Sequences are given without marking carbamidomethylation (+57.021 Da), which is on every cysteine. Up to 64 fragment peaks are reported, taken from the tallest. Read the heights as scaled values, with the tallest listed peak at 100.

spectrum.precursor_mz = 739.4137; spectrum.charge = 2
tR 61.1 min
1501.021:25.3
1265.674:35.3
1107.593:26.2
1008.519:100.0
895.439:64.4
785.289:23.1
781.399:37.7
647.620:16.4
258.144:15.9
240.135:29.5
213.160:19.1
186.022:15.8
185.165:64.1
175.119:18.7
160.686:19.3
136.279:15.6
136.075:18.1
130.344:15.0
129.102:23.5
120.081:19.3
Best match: LVGTVLNGYLCLR - almost certain
Precursor mass error: +0.4 ppm | Matched intensity: 71% | Bond coverage: 6 of 12 | Source protein: E3 ubiquitin-protein ligase UBR4 (UBR4, Q5T4S7) | Location: 4262-4274 | Species: Homo sapiens | Order not fixed by the main ion series: L1-V2, G3-T4, G8-L12
Annotation: 1008.519 is y8; 895.439 is y7; 185.165 is a2; 781.399 is y6; 1265.674 is y11; 240.135 is internal VGT-H2O; 1107.593 is y9; 213.160 is b2; 175.119 is y1; 136.075 is imm. Y; 258.144 is internal VGT

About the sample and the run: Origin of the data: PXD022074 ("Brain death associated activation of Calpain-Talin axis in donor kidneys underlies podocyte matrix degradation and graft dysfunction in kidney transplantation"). The sample material stems from Homo sapiens. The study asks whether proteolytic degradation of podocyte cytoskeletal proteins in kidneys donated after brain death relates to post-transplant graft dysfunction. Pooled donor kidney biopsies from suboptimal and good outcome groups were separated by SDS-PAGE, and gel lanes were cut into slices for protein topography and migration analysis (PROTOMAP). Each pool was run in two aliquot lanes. Sample details: run type: fraction series; material: kidney cortex biopsy, pooled; fraction: gel slice 01. Enzymatic digestion was performed using trypsin. Measurements were performed with Q Exactive HF as the instrument.